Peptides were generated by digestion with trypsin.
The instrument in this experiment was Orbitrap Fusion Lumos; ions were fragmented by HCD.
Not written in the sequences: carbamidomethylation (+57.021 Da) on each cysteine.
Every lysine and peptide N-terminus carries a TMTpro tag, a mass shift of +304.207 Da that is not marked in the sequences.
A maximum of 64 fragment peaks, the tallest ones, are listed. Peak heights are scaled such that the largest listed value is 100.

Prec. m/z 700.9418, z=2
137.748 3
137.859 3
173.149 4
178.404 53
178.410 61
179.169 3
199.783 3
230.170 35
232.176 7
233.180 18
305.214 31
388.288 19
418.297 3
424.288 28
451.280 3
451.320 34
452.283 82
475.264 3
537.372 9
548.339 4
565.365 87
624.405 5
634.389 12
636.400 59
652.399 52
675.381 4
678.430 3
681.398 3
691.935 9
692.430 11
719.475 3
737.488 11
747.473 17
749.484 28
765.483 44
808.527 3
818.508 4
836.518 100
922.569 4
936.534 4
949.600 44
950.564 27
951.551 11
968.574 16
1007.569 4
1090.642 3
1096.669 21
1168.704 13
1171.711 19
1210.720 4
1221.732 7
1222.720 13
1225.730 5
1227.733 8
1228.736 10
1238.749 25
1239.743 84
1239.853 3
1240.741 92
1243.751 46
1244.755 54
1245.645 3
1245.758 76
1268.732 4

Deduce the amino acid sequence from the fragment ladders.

Precursor m/z 700.9418 at 2+ works out to 1399.869 Da neutral mass.

The y series goes from the C-terminus, and its starting value is water plus a proton (19.018):
y1 451.320: +432.302 = K(+304.21)
y3 636.400: +185.080 = a gap that fits A + N, or G + Q (order open)
y4 749.484: +113.084 = L/I
y6 949.600: +200.116 = a gap that fits L/I + S, or T + V (order open)
From the end of the y ladder to the whole peptide (MH+): 451.28 = F with the terminal +304.21

b ions: N-terminus first, starting mass one proton (1.007):
b1 452.283: +451.276 = F with the terminal +304.21
b2 565.365: +113.082 = L/I
b3 652.399: +87.034 = S
b4 765.483: +113.084 = L/I
b5 836.518: +71.035 = A
b6 950.564: +114.046 = N
Taking water and the last b ion from MH+ leaves 432.30 = K(+304.21)

Sequence matched: FLSLANK (theoretical mass 1399.868 Da). The masses do not tell L from I, so that choice is not read from the ladders.

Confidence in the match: firm, 99%
Peak assignments: 305.214: tag ion; 424.288: a1; 451.320: y1; 452.283: b1; 537.372: a2; 548.339: y2-NH3; 565.365: b2; 624.405: a3; 634.389: b3-H2O; 636.400: y3; 652.399: b3; 691.935: p-H2O²⁺; 692.430: p-NH3²⁺; 737.488: a4; 747.473: b4-H2O; 749.484: y4; 765.483: b4; 808.527: a5; 818.508: b5-H2O; 836.518: b5; 922.569: a6; 949.600: y6; 950.564: b6